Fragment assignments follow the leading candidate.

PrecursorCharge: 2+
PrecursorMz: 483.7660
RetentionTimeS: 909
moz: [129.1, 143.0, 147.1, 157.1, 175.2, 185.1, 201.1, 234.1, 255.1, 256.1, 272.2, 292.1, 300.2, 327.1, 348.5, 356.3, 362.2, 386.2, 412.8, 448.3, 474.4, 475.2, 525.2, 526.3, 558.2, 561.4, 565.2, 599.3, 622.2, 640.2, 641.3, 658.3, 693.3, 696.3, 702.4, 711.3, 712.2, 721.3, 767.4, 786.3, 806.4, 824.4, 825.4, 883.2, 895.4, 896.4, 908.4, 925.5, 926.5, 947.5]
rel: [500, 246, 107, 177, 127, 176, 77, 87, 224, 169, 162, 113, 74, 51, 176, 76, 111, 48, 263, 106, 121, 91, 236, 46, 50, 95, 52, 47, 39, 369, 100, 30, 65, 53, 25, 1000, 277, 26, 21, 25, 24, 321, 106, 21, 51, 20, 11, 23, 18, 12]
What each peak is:
129.1	y_1-H2O
143.0	b_2
147.1	y_1
234.1	y_2
256.1	b_3
327.1	b_4
356.3	y_6^2+
362.2	y_3
412.8	y_7^2+
448.3	y_8^2+
525.2	y_4
526.3	y_4 iso1
622.2	y_5-H2O
640.2	y_5
641.3	y_5 iso1
693.3	y_6-H2O
711.3	y_6
712.2	y_6 iso1
806.4	y_7-H2O
824.4	y_7
825.4	y_7 iso1
895.4	y_8
896.4	y_8 iso1
Sequence: AAIADYKSK
Reliability: near certain
Modifications: none
Elemental formula: C43H71N11O14
Calculated mass: 965.5182 Da
Precursor error: -0.8 ppm
Bonds covered: 8 of 8
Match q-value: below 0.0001
Observed mass: 965.517 Da
Residues whose order the peaks leave open: none

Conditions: The protease here was trypsin. Fragment spectra were generated by HCD and measured on Orbitrap Fusion. Fragment m/z values are accurate only to about 0.5.